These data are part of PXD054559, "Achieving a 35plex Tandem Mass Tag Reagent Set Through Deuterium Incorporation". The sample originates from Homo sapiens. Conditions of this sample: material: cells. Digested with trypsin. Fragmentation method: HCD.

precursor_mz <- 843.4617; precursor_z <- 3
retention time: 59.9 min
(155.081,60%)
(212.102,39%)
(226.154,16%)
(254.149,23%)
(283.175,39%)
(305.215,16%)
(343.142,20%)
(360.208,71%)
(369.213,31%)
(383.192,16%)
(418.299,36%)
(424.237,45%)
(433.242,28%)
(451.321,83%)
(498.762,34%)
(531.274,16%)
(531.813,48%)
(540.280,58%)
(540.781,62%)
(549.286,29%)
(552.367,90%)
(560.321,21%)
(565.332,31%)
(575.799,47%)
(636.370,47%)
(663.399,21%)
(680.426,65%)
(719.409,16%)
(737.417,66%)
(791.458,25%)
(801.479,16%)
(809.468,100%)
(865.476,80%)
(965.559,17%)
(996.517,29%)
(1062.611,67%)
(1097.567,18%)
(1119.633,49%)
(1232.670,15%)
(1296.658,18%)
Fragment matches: y1 = 451.321, y2 = 552.367, y3 = 680.426, y4 = 809.468, y6 = 965.559, y7 = 1062.611, y7++ = 531.813, y8 = 1119.633, y8++ = 560.321, b1 = 418.299, b2 = 565.332, b3 = 636.370, b4 = 737.417, b5 = 865.476, b6 = 996.517, b7 = 1097.567, b10 = 1296.658, y3-NH3 = 663.399, y4-H2O = 791.458, b4-H2O = 719.409, b5-CH4SO = 801.479, b10-CH4SO = 1232.670, int GP = 155.081, int GPG = 212.102, int PGV = 254.149, int PGVE = 383.192, intact tag = 305.215
What it could be:
1. (tmtpro)-LM(ox)ATQMTAAGLGPGVEQTK(tmtpro) - 99%
Modified residues: a TMTpro tag on the N-terminus, oxidation on M2 and a TMTpro tag on K19
Theoretical neutral mass: 2527.3635 Da
Explained intensity: 69%
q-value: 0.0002
Observed mass: 2527.363 Da
Order not fixed by the main ion series: A8-G10, G14-V15